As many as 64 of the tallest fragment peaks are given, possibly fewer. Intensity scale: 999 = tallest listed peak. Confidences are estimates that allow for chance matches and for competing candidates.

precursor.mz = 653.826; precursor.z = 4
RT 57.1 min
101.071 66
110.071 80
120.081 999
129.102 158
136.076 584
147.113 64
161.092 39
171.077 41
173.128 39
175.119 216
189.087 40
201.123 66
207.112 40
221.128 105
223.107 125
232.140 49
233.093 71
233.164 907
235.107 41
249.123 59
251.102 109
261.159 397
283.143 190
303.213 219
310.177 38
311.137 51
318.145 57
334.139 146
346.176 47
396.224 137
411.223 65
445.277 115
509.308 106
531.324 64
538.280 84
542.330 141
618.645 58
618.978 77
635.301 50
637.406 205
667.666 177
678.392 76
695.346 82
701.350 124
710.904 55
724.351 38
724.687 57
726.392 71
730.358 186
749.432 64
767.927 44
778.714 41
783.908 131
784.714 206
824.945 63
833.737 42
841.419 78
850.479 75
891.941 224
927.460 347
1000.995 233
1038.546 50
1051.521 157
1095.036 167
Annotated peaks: 120.08 is imm F, 233.16 is a2, 136.08 is imm Y, 261.16 is b2, 927.46 is y16^2, 1001.00 is y17^2, 891.94 is y15^2, 303.21 is y2, 175.12 is y1, 784.71 is y20^3, 283.14 is int FY-28, 730.36 is y19^3, 667.67 is y17^3, 1095.04 is y19^2, 1051.52 is y18^2, 396.22 is a3, 783.91 is y13^2, 223.11 is int YS-28, 701.35 is y18^3, 251.10 is int YS, 221.13 is int TF-28, 841.42 is y14^2, 618.98 is y16^3 M+1, 678.39 is y5, 850.48 is y7, 726.39 is y12^2, 233.09 is int YS-18, 531.32 is y4, 749.43 is y6, 249.12 is int TF, 618.65 is y16^3, 311.14 is int FY, 1038.55 is y9, 833.74 is y21^3, 171.08 is int ST-18, 189.09 is int ST, 161.09 is int ST-28
Best match: LFYSTFATDDRKEGMTAFVEKR
Match confidence: 99%
Could also be: -
Calculated mass: 2611.2741 Da
Intensity explained: 77%
Bonds covered: 17 of 21
Source protein: Enoyl-CoA hydratase, mitochondrial (ECHS1, P30084)
Location: 262-283
Organism: Homo sapiens
Precursor neutral mass: 2611.275 Da

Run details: Organism: Homo sapiens. The sample: material: ejaculated spermatozoa. Enzymatic digestion was performed using trypsin. Fragmentation was done with HCD.